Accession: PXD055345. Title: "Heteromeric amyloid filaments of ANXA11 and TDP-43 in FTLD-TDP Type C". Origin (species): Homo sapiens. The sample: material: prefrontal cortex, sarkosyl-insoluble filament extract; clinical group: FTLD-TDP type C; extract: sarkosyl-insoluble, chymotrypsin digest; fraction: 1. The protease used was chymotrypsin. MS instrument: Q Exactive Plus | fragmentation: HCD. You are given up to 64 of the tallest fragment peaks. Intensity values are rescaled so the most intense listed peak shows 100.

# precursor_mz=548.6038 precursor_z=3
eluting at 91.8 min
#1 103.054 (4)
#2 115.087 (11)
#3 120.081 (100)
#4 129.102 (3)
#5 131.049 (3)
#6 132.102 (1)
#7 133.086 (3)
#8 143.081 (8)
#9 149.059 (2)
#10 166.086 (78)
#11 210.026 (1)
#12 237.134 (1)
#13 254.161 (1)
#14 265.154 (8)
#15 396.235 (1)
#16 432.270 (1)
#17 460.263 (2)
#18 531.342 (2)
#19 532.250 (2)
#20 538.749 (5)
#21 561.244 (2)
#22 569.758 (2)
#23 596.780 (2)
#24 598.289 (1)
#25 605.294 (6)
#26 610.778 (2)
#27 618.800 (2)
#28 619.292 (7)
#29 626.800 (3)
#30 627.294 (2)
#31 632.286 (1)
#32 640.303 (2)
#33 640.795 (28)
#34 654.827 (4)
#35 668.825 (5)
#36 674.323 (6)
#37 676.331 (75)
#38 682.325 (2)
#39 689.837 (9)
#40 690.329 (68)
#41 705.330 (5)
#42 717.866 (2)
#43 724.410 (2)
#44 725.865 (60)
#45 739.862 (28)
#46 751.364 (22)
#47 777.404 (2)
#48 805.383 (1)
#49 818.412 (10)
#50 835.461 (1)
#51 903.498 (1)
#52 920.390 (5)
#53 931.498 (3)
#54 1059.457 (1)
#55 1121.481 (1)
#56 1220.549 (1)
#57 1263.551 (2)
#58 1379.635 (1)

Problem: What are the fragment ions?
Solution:
mz,ion
120.081,Imm-F
166.086,y1
690.329,b12 2+
640.795,b11 2+
739.862,b13 2+
751.364,y12 2+
115.087,a2
265.154,y2
143.081,b2
674.323,b6
538.749,b9 2+
920.390,b8
1263.551,b11-NH3
724.410,y6
532.250,int. PRYD
460.263,int. RFGV
632.286,b11-NH3 2+
396.235,b4
1059.457,b9-NH3
254.161,int. PR
1379.635,b12

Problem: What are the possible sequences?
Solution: AAPRYDMDRFGVVF [99%]

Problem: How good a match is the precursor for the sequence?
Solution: Calculated m/z: 548.6048; error: -1.8 ppm.

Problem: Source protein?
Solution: NADH dehydrogenase [ubiquinone] iron-sulfur protein 7, mitochondrial (NDUFS7, O75251), residues 97 to 110.

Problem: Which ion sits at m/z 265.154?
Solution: The ion y2 accounts for m/z 265.154: the last 2 residues (VF), charge 1+.